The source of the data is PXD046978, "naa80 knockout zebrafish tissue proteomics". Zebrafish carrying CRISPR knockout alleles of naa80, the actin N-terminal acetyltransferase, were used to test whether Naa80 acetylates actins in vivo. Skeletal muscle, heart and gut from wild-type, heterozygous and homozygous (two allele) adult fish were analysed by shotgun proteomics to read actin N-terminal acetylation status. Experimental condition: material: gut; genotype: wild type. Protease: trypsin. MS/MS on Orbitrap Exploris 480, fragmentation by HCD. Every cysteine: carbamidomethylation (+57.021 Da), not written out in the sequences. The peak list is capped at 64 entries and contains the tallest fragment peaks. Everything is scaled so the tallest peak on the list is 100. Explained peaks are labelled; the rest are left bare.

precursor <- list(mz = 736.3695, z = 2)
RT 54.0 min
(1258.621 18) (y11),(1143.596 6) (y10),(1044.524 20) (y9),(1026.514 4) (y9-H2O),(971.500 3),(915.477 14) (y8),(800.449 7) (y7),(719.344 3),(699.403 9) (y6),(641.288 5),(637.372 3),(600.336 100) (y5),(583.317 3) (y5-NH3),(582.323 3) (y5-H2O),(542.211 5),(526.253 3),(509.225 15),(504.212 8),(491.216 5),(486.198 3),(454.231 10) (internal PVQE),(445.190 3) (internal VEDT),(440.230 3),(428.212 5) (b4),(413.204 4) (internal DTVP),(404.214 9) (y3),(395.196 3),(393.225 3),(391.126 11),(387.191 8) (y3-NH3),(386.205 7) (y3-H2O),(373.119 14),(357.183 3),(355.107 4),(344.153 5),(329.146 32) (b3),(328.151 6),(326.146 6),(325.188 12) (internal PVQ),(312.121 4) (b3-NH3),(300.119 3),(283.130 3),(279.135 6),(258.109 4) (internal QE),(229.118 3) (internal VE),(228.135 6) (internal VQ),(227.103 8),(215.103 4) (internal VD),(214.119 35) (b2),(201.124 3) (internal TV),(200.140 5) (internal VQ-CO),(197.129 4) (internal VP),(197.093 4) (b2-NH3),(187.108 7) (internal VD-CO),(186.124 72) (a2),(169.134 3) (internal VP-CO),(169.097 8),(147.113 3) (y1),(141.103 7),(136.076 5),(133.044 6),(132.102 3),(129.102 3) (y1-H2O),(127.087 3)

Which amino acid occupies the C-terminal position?
It is lysine (K).

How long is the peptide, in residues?
The peptide has 13 residues.

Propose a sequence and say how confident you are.
#1 NVDVEDTVPVQEK, probability 0.99

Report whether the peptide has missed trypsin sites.
Zero missed sites.